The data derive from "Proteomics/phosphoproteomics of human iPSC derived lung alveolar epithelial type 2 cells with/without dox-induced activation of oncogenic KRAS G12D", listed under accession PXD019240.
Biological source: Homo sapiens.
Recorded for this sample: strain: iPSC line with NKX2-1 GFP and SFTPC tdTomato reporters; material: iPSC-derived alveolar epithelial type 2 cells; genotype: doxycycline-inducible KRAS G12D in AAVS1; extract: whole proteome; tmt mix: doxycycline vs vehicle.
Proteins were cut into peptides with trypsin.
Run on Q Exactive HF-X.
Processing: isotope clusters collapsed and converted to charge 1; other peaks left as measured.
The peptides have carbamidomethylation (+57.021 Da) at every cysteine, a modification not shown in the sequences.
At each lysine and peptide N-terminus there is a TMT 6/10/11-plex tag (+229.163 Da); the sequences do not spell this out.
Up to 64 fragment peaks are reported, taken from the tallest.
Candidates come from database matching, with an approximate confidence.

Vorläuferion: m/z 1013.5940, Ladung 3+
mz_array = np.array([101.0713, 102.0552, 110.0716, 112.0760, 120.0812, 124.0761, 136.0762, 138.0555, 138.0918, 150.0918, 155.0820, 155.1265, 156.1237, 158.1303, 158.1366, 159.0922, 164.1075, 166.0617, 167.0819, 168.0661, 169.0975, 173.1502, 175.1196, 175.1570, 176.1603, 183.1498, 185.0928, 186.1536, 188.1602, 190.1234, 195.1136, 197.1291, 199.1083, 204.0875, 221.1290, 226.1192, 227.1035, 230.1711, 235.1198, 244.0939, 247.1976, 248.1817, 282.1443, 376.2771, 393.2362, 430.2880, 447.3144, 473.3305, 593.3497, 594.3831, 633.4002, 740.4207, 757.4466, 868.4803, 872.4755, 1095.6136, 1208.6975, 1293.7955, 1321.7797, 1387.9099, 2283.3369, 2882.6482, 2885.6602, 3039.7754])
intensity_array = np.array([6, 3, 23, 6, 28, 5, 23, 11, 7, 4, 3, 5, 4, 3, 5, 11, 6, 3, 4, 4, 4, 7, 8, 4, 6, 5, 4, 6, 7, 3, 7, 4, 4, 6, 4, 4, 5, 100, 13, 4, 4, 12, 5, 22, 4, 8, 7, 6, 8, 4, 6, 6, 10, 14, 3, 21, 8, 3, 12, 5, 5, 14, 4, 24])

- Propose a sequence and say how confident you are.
  YKETDLLILFKDDYFAK (secure)

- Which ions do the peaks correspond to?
  Imm-E = 102.0552; Imm-F = 120.0812; Imm-Y = 136.0762; tag ion = 230.1711; y1 = 376.2771; b1 = 393.2362; y2-17 = 430.2880; y2 = 447.3144; y3 = 594.3831; y4-17 = 740.4207; y4 = 757.4466; y5 = 872.4755; b5 = 1095.6136; b6 = 1208.6975; b7 = 1321.7797

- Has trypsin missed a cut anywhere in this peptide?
  Uncut after K2 and K11; total 2.

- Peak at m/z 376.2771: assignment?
  The annotation at m/z 376.2771 is y1, which stands for the last residue (K), charge 1+.

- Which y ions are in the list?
  y1, y2, y3, y4 and y5.